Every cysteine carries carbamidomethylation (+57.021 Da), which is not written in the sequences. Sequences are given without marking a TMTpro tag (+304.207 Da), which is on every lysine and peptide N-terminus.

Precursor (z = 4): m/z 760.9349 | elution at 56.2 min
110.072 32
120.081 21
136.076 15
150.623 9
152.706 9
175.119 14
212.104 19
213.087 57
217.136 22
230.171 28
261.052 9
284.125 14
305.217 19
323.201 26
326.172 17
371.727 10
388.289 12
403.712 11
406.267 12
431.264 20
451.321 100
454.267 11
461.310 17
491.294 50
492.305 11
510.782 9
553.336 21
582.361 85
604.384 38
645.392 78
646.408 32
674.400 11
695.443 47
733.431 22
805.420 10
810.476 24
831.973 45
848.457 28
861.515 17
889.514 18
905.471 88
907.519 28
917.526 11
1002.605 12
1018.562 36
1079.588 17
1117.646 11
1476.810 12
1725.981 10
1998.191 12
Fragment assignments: y1 451.32; b5 905.47; y2 582.36; internal PKD 645.39; internal DP 213.09; b1 491.29; y3 695.44; b9++ 831.97; b2 604.38; b6 1018.56; y5 907.52; b4 848.46; y4 810.48; b3 733.43; imm. F 120.08; tag ion 305.22; internal NP 212.10; y5-H2O 889.51; internal PDL 326.17; y7-NH3 1117.65; y5++ 454.27
Top hit: WIEDGIPKDPFLNPDLMK
ID confidence: firm, 99%
Formula: C123[13C]21H225N25[15N]6O37S
Monoisotopic mass: 3039.6925 Da
Error: +5.9 ppm
Intensity explained: 66%
Species: Mus musculus
Precursor neutral mass: 3039.710 Da
Stretches of unproven order: P7-D9, P10-N13

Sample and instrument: Organism of origin: Mus musculus. Sample conditions: material: medial prefrontal cortex. Digest: trypsin. These spectra were measured on Orbitrap Fusion Lumos.